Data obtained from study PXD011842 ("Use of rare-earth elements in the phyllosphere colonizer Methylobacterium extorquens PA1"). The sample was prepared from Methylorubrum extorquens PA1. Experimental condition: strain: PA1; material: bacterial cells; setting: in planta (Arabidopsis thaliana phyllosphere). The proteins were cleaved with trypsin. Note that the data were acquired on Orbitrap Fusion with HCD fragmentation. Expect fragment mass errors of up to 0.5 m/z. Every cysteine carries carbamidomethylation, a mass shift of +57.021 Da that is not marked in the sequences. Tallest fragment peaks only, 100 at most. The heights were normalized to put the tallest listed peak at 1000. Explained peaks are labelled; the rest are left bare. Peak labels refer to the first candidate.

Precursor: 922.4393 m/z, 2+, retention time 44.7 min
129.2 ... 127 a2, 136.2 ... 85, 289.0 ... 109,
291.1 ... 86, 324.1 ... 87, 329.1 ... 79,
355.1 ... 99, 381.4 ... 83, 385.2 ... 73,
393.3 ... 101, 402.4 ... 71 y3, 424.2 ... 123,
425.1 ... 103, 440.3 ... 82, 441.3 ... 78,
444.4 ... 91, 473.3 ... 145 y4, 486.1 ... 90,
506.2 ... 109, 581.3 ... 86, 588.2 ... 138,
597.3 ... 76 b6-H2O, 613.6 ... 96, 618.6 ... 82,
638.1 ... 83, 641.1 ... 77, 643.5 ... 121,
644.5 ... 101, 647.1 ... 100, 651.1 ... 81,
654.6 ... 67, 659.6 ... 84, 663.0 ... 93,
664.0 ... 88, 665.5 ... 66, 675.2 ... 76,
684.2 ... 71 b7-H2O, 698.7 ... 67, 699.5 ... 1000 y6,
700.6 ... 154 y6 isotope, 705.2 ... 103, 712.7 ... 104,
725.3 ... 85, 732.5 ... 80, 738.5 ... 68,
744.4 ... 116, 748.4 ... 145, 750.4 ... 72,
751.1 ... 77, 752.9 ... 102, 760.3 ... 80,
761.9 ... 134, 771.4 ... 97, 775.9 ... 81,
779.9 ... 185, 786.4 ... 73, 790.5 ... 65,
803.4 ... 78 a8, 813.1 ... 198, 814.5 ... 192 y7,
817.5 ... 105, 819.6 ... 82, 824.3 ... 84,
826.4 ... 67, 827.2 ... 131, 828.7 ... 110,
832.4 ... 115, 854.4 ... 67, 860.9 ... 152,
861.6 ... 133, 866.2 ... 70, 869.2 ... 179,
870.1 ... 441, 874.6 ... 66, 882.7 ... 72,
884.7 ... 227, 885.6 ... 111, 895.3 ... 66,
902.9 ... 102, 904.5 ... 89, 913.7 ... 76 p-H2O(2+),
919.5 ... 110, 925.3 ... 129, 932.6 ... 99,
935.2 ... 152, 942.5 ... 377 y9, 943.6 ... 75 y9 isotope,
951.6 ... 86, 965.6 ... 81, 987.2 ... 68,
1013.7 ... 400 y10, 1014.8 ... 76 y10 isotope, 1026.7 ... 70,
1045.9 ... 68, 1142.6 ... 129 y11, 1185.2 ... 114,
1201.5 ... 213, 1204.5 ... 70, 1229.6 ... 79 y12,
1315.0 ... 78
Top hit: GVVETESEAGADPEALNR (99%)
Mods: none
Calculated monoisotopic mass: 1842.8595 Da
Mass error: +2.4 ppm
Bonds covered: 8 of 17
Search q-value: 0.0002